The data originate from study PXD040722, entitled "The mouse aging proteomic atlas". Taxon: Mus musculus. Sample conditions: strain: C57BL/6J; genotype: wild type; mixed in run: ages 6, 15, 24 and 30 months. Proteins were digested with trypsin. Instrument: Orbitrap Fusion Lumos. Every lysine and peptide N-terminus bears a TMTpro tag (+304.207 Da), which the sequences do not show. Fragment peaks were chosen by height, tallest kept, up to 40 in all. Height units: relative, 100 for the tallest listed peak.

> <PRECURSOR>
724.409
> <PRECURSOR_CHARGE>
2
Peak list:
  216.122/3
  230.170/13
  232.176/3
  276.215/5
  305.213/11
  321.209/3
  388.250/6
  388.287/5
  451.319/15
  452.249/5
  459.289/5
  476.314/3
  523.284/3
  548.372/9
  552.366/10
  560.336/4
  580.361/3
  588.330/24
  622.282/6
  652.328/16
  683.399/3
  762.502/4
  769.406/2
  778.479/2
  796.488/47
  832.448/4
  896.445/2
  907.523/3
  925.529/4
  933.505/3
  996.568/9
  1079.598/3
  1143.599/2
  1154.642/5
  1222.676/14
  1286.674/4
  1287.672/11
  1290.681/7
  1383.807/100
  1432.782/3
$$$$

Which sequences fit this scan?
* M(+15.99)AEPFTK (confidence 99%)

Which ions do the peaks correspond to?
451.319 = y1, 552.366 = y2, 796.488 = y4, 925.529 = y5, 996.568 = y6, 452.249 = b1, 523.284 = b2, 652.328 = b3, 896.445 = b5, 778.479 = y4-H2O, 907.523 = y5-H2O, 459.289 = b2-CH4SO, 588.330 = b3-CH4SO, 832.448 = b5-CH4SO, 305.213 = whole tag

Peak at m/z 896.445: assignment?
m/z 896.445, ion b5, the first 5 residues (MAEPF), charge 1+.

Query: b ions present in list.
b1, b2, b3 and b5.